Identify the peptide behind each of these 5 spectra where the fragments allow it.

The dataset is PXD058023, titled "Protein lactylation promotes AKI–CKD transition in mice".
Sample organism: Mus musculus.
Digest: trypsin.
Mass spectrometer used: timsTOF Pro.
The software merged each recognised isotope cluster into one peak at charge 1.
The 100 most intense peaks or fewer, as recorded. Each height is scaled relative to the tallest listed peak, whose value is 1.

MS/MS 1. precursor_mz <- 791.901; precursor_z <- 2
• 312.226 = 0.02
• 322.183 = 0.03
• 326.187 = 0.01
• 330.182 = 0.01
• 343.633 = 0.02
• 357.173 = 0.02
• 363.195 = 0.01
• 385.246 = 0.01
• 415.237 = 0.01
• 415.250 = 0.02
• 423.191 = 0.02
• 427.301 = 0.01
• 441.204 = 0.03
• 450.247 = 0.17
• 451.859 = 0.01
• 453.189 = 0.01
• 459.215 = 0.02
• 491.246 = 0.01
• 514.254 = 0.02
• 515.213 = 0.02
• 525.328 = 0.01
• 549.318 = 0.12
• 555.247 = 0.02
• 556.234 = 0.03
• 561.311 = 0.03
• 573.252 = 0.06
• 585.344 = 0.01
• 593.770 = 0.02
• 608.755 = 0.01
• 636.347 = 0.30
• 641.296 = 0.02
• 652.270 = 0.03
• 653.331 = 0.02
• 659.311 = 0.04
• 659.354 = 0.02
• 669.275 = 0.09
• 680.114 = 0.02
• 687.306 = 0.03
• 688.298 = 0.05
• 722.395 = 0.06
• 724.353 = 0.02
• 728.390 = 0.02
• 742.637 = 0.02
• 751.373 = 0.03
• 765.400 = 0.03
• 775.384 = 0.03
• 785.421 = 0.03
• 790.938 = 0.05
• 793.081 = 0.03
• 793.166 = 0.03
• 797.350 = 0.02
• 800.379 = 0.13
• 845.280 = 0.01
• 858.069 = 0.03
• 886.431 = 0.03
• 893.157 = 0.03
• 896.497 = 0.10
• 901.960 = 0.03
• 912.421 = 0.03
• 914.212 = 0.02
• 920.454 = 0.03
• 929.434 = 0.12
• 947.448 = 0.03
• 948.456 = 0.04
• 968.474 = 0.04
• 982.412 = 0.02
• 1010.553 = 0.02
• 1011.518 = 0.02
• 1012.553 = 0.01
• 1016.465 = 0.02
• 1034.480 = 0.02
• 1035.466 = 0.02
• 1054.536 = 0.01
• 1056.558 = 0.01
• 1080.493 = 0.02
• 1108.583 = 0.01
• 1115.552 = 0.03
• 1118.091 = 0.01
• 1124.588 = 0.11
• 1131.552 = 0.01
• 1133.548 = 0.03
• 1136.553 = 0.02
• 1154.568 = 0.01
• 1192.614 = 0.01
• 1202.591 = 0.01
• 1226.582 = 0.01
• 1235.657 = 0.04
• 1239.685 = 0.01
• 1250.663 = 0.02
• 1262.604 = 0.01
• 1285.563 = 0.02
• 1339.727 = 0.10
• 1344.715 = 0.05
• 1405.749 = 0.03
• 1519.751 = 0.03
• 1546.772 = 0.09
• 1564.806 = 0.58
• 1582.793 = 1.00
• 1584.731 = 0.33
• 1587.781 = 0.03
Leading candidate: unidentified

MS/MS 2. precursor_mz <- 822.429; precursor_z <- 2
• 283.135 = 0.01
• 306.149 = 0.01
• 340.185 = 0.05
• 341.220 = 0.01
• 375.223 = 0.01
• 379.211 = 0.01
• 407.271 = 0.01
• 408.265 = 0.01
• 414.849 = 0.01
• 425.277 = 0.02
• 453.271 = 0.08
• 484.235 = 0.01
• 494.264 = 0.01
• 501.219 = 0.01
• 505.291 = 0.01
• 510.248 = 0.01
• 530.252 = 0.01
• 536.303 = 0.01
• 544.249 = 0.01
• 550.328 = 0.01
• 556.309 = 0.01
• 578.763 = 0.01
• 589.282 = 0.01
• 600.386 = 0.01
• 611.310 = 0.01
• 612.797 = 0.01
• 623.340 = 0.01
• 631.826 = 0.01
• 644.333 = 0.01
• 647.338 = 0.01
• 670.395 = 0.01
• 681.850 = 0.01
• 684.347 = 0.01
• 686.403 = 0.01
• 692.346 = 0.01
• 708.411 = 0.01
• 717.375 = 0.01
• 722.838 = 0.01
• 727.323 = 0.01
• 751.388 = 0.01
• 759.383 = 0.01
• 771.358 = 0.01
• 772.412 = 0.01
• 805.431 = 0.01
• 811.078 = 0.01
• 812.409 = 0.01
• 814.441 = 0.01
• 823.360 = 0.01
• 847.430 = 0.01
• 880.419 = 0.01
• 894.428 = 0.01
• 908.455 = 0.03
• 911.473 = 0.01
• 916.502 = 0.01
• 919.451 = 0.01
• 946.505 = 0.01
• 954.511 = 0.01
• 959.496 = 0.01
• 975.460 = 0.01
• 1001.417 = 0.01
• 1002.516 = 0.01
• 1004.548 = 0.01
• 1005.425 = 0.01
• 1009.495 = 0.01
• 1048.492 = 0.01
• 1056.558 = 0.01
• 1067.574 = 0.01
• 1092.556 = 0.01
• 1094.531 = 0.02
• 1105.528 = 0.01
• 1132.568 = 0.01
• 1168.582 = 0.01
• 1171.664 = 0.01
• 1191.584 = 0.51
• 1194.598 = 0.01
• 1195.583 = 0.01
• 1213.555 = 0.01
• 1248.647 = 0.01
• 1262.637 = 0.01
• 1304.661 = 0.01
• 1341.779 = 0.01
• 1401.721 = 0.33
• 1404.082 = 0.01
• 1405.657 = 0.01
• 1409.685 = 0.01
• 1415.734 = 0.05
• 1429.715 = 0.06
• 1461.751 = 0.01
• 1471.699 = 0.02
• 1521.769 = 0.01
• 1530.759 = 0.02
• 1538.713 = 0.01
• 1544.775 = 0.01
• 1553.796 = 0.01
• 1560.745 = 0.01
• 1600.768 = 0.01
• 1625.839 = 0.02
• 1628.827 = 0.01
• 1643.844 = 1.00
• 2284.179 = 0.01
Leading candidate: IEPIPGESPK[+86.0368]MFGR
Assignment confidence: likely, 80%
Other contenders: n/a
Fragment assignments: b3 at 340.185 | y3 at 379.211 | a4 at 425.277 | b4 at 453.271 | internal-PIPGE at 494.264 | y4 at 510.248 | b5 at 550.328 | y7 at 908.455 | y9 at 1094.531 | y10 at 1191.584 | y11 at 1304.661 | y12 at 1401.721 | y13 at 1530.759 | precursor at 1643.844

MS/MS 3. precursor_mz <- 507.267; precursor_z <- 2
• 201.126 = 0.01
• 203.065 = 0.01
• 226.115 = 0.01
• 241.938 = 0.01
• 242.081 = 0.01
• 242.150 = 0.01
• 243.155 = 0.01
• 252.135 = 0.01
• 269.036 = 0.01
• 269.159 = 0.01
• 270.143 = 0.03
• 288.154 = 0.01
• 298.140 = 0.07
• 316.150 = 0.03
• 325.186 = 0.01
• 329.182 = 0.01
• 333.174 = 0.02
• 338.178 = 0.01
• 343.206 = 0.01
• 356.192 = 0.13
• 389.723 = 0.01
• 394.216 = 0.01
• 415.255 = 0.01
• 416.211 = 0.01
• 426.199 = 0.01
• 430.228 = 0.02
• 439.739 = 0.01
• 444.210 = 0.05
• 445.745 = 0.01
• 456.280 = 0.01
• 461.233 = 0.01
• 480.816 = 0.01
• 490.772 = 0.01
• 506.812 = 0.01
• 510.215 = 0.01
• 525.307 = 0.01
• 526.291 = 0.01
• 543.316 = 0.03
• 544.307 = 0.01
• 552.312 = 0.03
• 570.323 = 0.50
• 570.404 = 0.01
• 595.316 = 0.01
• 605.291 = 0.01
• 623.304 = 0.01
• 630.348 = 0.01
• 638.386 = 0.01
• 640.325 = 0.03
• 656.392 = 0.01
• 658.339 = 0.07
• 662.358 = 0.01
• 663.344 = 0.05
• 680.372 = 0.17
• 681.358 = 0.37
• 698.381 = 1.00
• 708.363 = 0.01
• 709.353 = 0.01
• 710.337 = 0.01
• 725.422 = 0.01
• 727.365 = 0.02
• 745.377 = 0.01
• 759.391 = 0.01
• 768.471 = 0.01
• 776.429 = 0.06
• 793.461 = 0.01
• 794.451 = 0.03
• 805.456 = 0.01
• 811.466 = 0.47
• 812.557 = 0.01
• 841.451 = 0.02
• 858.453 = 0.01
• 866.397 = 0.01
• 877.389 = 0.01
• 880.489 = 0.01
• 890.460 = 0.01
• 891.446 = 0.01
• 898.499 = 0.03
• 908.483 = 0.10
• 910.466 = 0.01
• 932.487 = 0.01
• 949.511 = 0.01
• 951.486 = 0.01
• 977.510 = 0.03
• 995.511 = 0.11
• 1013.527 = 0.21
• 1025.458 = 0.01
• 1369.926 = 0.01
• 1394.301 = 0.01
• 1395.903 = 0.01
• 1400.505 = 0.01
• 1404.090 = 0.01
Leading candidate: DSIQK[+86.0368]SLH
Assignment confidence: probable, 90%
Other contenders: n/a
Fragment assignments: b2 at 203.065 | internal-IQ at 242.150 | y2 at 269.159 | a3 at 288.154 | b3-H2O at 298.140 | b3 at 316.150 | internal-SIQ at 329.182 | y3-H2O at 338.178 | y3 at 356.192 | internal-K[+86.0368]SL at 415.255 | a4 at 416.211 | b4-H2O at 426.199 | internal-QK[+86.0368]S at 430.228 | b4 at 444.210 | internal-IQK[+86.0368] at 456.280 | internal-SIQK[+86.0368] at 543.316 | y4-H2O at 552.312 | y4 at 570.323 | a5 at 630.348 | b5-H2O at 640.325 | b5 at 658.339 | y5-H2O at 680.372 | y5-NH3 at 681.358 | y5 at 698.381 | b6-H2O at 727.365 | b6 at 745.377 | y6-H2O at 793.461 | y6 at 811.466 | b7 at 858.453 | y7-H2O at 880.489 | y7 at 898.499 | precursor at 1013.527

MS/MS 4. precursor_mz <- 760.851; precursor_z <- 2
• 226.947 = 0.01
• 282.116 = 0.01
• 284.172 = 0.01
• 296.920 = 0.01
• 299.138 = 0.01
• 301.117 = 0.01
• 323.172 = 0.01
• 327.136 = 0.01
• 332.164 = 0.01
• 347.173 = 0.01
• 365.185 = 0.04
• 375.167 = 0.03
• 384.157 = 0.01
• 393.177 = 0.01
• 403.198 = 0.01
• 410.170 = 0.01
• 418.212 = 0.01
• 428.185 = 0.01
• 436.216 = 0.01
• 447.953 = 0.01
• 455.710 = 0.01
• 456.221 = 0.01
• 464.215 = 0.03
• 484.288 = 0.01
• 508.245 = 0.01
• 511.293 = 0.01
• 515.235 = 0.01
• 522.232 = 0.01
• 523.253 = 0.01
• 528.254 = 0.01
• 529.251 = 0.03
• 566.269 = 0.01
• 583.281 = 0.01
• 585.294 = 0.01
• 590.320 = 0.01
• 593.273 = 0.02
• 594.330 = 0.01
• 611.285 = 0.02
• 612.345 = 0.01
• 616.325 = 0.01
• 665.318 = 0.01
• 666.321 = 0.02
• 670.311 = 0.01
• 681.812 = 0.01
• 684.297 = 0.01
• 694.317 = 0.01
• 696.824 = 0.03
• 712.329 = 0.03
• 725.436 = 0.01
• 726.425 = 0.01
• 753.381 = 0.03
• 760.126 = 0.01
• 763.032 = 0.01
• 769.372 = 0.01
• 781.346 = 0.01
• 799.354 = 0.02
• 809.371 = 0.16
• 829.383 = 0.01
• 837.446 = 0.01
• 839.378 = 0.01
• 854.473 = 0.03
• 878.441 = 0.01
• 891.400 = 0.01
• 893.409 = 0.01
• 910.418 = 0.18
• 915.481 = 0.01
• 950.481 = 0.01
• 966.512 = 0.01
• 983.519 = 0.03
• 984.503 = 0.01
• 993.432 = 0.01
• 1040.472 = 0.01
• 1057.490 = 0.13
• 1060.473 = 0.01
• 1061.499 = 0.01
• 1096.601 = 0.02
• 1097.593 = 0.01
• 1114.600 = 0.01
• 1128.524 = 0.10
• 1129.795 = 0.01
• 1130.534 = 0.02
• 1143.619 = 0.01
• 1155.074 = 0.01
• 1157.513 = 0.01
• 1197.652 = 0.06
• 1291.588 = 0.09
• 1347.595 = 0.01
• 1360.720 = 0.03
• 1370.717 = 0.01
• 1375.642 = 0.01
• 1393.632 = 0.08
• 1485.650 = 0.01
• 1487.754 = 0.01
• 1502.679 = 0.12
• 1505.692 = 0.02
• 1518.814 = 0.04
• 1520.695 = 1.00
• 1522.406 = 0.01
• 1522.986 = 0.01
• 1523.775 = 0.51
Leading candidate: GATYAFTGSHYW[+3.9949]R
Assignment confidence: probable, 85%
Other contenders: n/a
Fragment assignments: a4 at 365.185 | b4-H2O at 375.167 | b4 at 393.177 | y7^2 at 455.710 | b5 at 464.215 | y3 at 528.254 | y8^2 at 529.251 | b6-H2O at 593.273 | b6 at 611.285 | y4 at 665.318 | b7-H2O at 694.317 | y11^2 at 696.824 | b7 at 712.329 | y6 at 809.371 | y7 at 910.418 | b10 at 993.432 | y8-NH3 at 1040.472 | y8 at 1057.490 | y9 at 1128.524 | y10 at 1291.588 | precursor at 1520.695

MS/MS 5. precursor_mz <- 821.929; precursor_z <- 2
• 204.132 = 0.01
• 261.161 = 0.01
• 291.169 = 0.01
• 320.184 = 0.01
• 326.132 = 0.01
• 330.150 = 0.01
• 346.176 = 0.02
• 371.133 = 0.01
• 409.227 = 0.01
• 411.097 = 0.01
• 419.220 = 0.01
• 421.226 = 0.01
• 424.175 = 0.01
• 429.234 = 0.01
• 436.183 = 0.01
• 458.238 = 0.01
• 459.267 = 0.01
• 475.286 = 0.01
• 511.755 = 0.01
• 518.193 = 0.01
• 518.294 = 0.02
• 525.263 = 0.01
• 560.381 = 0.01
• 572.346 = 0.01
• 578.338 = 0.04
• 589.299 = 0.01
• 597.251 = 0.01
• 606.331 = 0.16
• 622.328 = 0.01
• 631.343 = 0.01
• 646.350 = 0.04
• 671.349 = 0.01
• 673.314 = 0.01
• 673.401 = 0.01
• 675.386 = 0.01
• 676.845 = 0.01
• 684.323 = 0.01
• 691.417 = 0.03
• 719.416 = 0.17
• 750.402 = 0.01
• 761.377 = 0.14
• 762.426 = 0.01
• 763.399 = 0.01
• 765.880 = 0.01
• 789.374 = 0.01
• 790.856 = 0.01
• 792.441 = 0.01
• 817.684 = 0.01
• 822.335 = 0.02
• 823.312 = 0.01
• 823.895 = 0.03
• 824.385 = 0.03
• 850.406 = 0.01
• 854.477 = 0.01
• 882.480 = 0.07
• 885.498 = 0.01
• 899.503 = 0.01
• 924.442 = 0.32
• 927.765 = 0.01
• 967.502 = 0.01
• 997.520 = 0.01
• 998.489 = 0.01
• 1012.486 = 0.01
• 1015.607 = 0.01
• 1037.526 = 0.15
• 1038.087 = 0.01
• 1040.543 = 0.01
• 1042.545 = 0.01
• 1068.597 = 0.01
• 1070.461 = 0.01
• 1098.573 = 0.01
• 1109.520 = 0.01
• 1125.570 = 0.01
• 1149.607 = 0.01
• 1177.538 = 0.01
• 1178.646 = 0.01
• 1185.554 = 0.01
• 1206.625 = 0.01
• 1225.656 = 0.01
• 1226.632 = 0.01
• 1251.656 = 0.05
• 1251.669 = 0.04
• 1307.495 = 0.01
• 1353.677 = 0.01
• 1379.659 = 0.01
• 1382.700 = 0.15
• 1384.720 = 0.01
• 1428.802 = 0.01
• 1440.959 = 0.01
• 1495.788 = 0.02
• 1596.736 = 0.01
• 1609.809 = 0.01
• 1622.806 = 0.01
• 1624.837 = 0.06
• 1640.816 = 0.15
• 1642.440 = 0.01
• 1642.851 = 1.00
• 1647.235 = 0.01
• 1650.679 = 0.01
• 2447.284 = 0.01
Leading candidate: FLMK[+86.0368]IYDQVQSGK
Assignment confidence: probable, 90%
Other contenders: n/a
Fragment assignments: y2 at 204.132 | b2 at 261.161 | y3 at 291.169 | y4 at 419.220 | internal-LMK[+86.0368] at 459.267 | y5 at 518.294 | internal-LMK[+86.0368]I at 572.346 | a4 at 578.338 | b4-NH3 at 589.299 | b4 at 606.331 | internal-MK[+86.0368]IY at 622.328 | y6 at 646.350 | b10^2 at 676.845 | a5 at 691.417 | b5 at 719.416 | y7 at 761.377 | b6 at 882.480 | y8 at 924.442 | y9 at 1037.526 | b8 at 1125.570 | b9-H2O at 1206.625 | y10 at 1251.656 | y11 at 1382.700 | y12 at 1495.788 | precursor at 1642.851